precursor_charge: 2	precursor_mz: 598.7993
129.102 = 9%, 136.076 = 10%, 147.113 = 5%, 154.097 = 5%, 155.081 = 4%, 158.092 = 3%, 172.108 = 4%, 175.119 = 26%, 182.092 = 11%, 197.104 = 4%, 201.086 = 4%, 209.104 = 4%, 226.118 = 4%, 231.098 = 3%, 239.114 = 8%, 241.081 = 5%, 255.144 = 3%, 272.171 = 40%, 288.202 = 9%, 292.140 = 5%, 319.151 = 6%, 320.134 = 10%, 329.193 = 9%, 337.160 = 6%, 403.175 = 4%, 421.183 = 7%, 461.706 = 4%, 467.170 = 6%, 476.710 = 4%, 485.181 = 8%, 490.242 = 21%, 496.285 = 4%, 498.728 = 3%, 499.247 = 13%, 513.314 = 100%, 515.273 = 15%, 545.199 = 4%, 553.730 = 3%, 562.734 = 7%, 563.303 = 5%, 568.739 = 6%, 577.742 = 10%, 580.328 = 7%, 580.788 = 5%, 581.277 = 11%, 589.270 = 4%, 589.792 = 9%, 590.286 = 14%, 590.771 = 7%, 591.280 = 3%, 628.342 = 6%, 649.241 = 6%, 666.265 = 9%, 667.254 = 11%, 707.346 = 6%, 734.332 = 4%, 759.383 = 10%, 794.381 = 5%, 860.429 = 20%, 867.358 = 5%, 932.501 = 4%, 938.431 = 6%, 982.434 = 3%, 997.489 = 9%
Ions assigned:
175.119  y_1 +R
288.202  y_2 +L
513.314  y_4 +PQ
628.342  y_5 +D
759.383  y_6 +M
860.429  y_7 +T
997.489  y_8 +H
499.247  y_8++
337.160  b_3 +QAH
158.092  y_1-NH3
496.285  y_4-NH3
490.242  y_8-H2O++
182.092  b_2-H2O
319.151  b_3-H2O
320.134  b_3-NH3
421.183  b_4-NH3
666.265  b_6-H2O
667.254  b_6-NH3
172.108  a_2
589.792  prec-H2O++
590.286  prec-NH3++
209.104  int(AH)
226.118  int(PQ)
239.114  int(HT)
485.181  int(HTMD)
First choice: QAHTMDPQLR, probability 0.99
Mods: none; Elemental formula: C49H81N17O16S; Calculated monoisotopic mass: 1195.5768 Da; Mass error: +6.1 ppm; Intensity explained: 57%; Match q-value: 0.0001; From protein: Fatty acid synthase (FASN, P49327); Protein positions: 71-80; Observed mass: 1195.584 Da

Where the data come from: This sample is of Homo sapiens origin. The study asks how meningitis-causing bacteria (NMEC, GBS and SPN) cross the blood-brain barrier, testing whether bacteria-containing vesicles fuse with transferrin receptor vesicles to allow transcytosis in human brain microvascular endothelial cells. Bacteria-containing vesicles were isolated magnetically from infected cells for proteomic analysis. Experimental condition: strain: HBMEC (human brain microvascular endothelial cells). The sample was digested using trypsin. Tandem mass spectra were obtained on Q Exactive HF by means of HCD fragmentation.